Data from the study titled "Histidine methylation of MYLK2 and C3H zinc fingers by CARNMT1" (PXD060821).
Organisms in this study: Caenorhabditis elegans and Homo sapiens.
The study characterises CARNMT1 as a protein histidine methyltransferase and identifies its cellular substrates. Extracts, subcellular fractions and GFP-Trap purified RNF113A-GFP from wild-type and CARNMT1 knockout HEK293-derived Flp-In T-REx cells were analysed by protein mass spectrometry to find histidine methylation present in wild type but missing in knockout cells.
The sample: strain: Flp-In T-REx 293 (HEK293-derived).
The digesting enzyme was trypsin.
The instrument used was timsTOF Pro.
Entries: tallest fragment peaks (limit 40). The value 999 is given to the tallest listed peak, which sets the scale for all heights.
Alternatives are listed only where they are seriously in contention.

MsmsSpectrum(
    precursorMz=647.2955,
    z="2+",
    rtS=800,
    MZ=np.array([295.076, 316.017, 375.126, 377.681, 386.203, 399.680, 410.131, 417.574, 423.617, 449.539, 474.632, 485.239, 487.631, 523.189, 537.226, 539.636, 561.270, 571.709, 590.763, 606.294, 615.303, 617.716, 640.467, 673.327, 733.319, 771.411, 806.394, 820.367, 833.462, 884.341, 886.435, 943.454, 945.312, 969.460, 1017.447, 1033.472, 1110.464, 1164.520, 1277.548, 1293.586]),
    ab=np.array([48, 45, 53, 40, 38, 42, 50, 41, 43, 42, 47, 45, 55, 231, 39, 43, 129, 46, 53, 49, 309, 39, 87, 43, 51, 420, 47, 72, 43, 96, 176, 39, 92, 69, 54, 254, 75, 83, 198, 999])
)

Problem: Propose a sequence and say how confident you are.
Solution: LM(+15.99)M(+15.99)DPLSGQNR (confidence 99%)

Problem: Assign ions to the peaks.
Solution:
mz,ion
1293.59,precursor+
771.41,y7+
615.30,precursor-CH4SO++
1033.47,y9+
523.19,b4+
886.44,y8+
561.27,y5+
820.37,b7+
590.76,y10++
733.32,b6+
386.20,y7++

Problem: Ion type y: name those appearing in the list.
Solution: y5, y7, y8, y9 and y10.

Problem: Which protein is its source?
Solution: Heterogeneous nuclear ribonucleoprotein R (HNRNPR, O43390, Homo sapiens), residues 196 to 206.

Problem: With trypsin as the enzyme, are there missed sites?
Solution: None.

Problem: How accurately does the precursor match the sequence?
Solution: A theoretical m/z of 647.2999 puts the error at -6.8 ppm.